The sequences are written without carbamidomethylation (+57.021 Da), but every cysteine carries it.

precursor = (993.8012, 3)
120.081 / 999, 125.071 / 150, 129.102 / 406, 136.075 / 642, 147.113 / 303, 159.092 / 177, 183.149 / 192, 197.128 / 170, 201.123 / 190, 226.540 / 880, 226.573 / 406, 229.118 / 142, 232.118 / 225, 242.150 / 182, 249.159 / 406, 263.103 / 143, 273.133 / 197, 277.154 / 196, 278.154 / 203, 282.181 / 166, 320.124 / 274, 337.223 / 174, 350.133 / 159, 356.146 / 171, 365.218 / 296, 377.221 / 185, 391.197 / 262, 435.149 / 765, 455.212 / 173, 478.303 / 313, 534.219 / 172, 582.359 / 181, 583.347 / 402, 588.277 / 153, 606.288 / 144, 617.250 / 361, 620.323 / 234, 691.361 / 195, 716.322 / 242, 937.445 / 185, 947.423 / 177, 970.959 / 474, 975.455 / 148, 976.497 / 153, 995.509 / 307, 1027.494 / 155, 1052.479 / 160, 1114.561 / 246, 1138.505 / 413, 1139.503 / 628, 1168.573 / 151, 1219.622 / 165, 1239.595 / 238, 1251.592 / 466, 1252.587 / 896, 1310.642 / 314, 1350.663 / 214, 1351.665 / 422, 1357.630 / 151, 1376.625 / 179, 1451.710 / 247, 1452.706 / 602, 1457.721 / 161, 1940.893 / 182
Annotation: {"y1 +K": 147.113, "y15": 1940.893, "y15²⁺": 970.959, "y16²⁺ +I": 1027.494, "b2 +IY": 277.154, "b3 +N": 391.197, "y1-H2O": 129.102, "b11-H2O": 1376.625, "a2": 249.159, "internal ADY": 350.133, "internal PEE": 356.146, "internal PEEV": 455.212, "imm F": 120.081, "imm Y": 136.075, "imm W": 159.092}
Proposed peptide: IYNWADYIPEEVIQQFEKEYNCK
Confidence in the match: possible

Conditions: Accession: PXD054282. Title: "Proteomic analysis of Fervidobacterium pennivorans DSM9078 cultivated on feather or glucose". The sample material stems from Fervidobacterium pennivorans DSM 9078. Sample details: strain: DSM 9078; genome: CP003260. The peptides result from digestion with trypsin. Measurements were performed with Orbitrap Exploris 480 as the instrument.